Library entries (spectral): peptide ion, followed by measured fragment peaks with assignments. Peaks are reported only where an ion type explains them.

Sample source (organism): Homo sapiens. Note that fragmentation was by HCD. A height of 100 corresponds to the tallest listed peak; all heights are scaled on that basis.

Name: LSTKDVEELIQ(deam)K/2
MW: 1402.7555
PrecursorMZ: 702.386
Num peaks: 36
129.103 86 y1-H2O
130.087 18 y1-NH3
147.113 38 y1
173.129 15 a2
183.113 6 b2-H2O
201.124 15 b2
212.140 15 internal TK-H2O
230.151 29 internal TK
258.146 40 y2-H2O
276.157 48 y2
284.162 15 b3-H2O
389.241 25 y3
473.187 11 internal DVEE
502.326 19 y4
527.287 7 b5-H2O
545.296 14 b5
551.806 22 y9^2+
593.325 11 y10-H2O^2+
602.330 43 y10^2+
631.369 14 y5
644.361 10 b6
645.846 56 y11^2+
693.383 28 precursor-H2O^2+
693.883 31 precursor-H2O^2+ isotope
760.410 23 y6
773.404 7 b7
859.482 27 y7
884.441 7 b8-H2O
902.453 23 b8
974.509 100 y8
1015.536 30 b9
1102.607 22 y9
1128.622 18 b10
1203.653 16 y10
1257.656 8 b11
1290.682 7 y11
Estimated confidence: 99%

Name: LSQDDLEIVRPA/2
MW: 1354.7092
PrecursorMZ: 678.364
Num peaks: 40
101.072 34 Imm-Q
173.129 21 a2
183.114 6 b2-H2O
187.109 27 y2
198.088 5 internal SQ-H2O
201.124 17 b2
216.099 25 internal SQ
243.135 7 internal LE
244.094 13 internal QD
256.178 6 internal VR
311.173 8 b3-H2O
326.184 6 y3-NH3
331.126 14 internal SQD
343.211 45 y3
344.147 7 internal DDL
358.163 6 internal DLE
359.122 11 internal QDD
369.263 9 internal IVR
427.184 8 b4-NH3
442.280 47 y4
444.211 5 b4
446.154 11 internal SQDD
473.190 9 internal DDLE
498.306 9 internal EIVR
541.228 7 b5-H2O
555.364 72 y5
559.239 6 b5
569.301 20 y10-H2O^2+
666.397 10 y6-H2O
684.408 92 y6
797.493 64 y7
912.521 65 y8
1009.536 4 y9-H2O
1027.547 100 y9
1137.601 4 y10-H2O
1138.579 18 y10-NH3
1155.606 24 y10
1169.620 9 b10
1224.624 6 y11-H2O
1242.638 32 y11
Estimated confidence: 99%

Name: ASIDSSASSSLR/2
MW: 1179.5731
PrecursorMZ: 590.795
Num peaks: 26
131.081 6 a2
159.077 23 b2
173.129 9 internal SI-CO
175.119 12 y1
183.113 2 internal SI-H2O
201.124 13 internal SI
203.067 4 internal DS
229.119 20 internal ID
254.151 37 b3-H2O
288.203 4 y2
316.152 10 internal SID
369.178 3 b4-H2O
375.236 6 y3
387.188 13 b4
456.212 4 b5-H2O
462.269 22 y4
474.221 4 b5
549.302 60 y5
614.274 5 b7-H2O
620.338 56 y6
707.370 48 y7
776.391 4 y8-H2O
794.402 74 y8
891.417 14 y9-H2O
909.431 100 y9
1022.509 11 y10
Estimated confidence: 99%

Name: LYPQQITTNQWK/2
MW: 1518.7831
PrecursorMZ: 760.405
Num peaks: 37
129.103 5 y1-H2O
130.087 3 y1-NH3
136.077 23 Imm-Y
147.114 7 y1
159.093 8 Imm-W
197.130 2 internal IT-H2O
198.125 11 internal PQ-CO
215.140 3 internal IT
226.120 52 internal PQ
249.162 29 a2
277.157 6 b2
333.195 11 y2
354.180 32 internal PQQ
443.244 1 y3-H2O
444.229 3 y3-NH3
461.255 3 y3
467.264 14 internal PQQI
500.766 3 y8-H2O^2+
564.797 11 y9-H2O^2+
568.316 3 internal PQQIT
573.804 3 y9^2+
575.300 9 y4
613.327 5 y10-H2O^2+
613.817 26 y10-NH3^2+
622.330 100 y10^2+
659.319 1 y5-NH3
676.346 13 y5
703.860 5 y11^2+
777.394 41 y6
890.479 29 y7
1000.534 4 y8-H2O
1001.516 16 y8-NH3
1018.538 44 y8
1129.569 7 y9-NH3
1146.595 7 y9
1226.628 3 y10-NH3
1243.653 28 y10
Estimated confidence: 99%

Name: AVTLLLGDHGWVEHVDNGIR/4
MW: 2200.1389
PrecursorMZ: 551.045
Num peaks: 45
110.072 22 Imm-H
143.119 100 a2
171.114 38 b2
175.120 10 y1
187.145 77 internal TL-CO
199.182 21 internal LL-CO
215.141 58 internal TL
227.177 12 internal LL
254.152 10 b3-H2O
272.162 12 b3
310.116 6 internal GDH
328.225 22 internal TLL
345.227 5 y3
367.137 4 internal GDHG
367.236 7 b4-H2O
405.718 16 y7^2+
459.270 33 y4
473.572 8 y12^3+
530.921 11 y14^3+
531.256 16 y14^3+ isotope
568.617 34 y15^3+
574.298 34 y5
606.312 33 y16^3+
606.646 40 y16^3+ isotope
641.325 17 y11^2+
644.007 7 y17^3+
644.342 13 y17^3+ isotope
673.367 29 y6
677.690 10 y18^3+
678.024 14 y18^3+ isotope
709.854 29 y12^2+
767.366 6 y13^2+
767.866 7 y13^2+ isotope
786.877 6 y14-H2O^2+
787.372 7 y14-NH3^2+
795.879 47 y14^2+
810.426 20 y7
843.417 5 y15-H2O^2+
852.421 39 y15^2+
899.959 4 y16-H2O^2+
908.964 32 y16^2+
939.471 18 y8
1038.538 15 y9
1224.619 7 y10
1281.644 11 y11
Estimated confidence: 99%